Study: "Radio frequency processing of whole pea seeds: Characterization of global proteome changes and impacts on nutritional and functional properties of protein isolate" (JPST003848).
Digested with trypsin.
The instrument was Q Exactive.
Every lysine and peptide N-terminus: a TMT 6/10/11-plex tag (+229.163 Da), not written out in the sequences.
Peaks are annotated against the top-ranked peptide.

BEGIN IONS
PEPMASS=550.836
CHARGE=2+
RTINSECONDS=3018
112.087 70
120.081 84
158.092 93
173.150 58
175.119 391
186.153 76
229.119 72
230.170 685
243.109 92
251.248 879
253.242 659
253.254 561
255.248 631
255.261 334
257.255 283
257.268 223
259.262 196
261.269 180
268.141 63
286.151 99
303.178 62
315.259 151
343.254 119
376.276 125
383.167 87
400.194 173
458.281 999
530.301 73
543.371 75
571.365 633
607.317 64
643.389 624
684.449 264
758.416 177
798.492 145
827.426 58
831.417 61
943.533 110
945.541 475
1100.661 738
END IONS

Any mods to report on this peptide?
No.

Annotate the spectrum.
112.087: imm R-17
158.092: y1-17
175.119: y1
230.170: tag ion
286.151: y2-17
303.178: y2
315.259: a1
343.254: b1
400.194: y3-17
458.281: b2
530.301: y4
543.371: a3
571.365: b3
643.389: y5
684.449: b4
758.416: y6
798.492: b5
1100.661: parent

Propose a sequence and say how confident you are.
IDLLNQR 99%

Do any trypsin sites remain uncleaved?
No missed cleavages.

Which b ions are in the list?
b1, b2, b3, b4 and b5.